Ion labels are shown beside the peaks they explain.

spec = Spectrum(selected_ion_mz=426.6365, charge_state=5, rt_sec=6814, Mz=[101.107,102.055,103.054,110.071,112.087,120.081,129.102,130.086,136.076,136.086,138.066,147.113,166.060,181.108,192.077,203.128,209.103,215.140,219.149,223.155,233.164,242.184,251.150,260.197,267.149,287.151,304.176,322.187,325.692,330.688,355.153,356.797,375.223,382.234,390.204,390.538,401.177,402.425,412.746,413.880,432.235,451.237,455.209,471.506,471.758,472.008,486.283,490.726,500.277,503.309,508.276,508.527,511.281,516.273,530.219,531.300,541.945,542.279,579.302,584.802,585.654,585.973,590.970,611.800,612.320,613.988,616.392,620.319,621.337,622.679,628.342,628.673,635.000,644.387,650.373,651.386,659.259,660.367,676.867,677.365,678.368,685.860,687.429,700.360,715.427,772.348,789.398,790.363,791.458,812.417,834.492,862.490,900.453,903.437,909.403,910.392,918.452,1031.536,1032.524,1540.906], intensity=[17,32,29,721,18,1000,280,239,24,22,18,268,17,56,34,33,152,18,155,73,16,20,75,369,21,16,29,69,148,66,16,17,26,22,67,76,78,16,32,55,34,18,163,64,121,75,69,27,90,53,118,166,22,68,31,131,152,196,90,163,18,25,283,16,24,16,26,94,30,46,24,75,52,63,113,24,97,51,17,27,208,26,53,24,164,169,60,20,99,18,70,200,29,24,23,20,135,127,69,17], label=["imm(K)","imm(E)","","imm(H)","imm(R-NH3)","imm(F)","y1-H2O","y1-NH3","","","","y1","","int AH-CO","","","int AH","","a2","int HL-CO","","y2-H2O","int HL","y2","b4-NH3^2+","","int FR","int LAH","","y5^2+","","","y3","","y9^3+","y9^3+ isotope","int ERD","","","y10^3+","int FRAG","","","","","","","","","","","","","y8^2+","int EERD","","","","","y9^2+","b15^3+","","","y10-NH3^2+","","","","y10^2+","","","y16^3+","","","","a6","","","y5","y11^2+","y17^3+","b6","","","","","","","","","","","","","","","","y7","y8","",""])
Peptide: VFFRAGVLAHLEEERDLK (0.99)
Precursor mass error: +1.5 ppm
Matched intensity: 57%
Bond coverage: 12 of 17
Protein match: Myosin-9 (MYH9, P35579)
Position in protein: 761-778
Taxon: Homo sapiens
Precursor neutral mass: 2128.146 Da
Order not shown by the fragments: F3-G6, E14-R15

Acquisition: The specimen is from Homo sapiens. The sample: method: Q Exactive, LC-MS/MS. The proteins were cleaved with trypsin. Acquired with HCD fragmentation.